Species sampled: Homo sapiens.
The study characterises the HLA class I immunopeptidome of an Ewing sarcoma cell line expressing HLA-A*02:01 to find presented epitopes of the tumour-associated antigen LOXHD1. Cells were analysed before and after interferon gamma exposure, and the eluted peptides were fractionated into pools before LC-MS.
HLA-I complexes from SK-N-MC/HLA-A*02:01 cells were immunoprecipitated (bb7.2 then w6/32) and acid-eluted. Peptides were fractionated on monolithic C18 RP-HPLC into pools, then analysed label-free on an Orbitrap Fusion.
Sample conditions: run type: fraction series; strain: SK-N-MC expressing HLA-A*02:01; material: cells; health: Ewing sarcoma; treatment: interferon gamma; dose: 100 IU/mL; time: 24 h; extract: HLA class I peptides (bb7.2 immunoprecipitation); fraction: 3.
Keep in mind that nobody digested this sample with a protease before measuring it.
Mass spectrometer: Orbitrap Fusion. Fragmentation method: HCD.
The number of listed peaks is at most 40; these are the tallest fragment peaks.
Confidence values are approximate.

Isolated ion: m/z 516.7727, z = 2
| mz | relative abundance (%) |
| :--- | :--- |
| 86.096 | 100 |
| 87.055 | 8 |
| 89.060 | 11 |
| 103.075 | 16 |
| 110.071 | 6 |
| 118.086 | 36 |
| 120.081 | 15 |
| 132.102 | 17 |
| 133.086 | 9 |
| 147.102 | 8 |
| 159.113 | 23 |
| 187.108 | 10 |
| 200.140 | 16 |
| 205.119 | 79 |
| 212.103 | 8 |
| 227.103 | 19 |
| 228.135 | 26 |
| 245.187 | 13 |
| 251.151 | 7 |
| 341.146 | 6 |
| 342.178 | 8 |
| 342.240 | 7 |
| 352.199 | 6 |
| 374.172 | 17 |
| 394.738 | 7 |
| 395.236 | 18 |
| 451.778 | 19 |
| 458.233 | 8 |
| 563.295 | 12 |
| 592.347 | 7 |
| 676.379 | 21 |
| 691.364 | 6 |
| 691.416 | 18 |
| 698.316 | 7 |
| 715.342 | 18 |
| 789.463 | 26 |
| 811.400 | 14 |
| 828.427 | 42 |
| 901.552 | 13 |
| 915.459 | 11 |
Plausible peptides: {"NLNPEFISV": "secure"}
PTMs: none | Calculated monoisotopic mass: 1031.5288 Da | Error: +2.0 ppm | Share of listed intensity explained: 62% | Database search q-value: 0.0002 | Observed mass: 1031.531 Da | Order taken from the database: N1-L2, P4-F6
Matched peaks:
y(1) +V: 118.09
y(2) +S: 205.12
y(6): 691.36
b(2) +NL: 228.14
b(3) +N: 342.18
b(6) +PEF: 715.34
b(7) +I: 828.43
b(8) +S: 915.46
y(2)-H2O: 187.11
b(6)-NH3: 698.32
b(7)-NH3: 811.40
a(1): 87.06
a(2): 200.14
int NP: 212.10
int PE: 227.10
int NPE: 341.15
int PEF: 374.17
immonium L/I: 86.10
immonium F: 120.08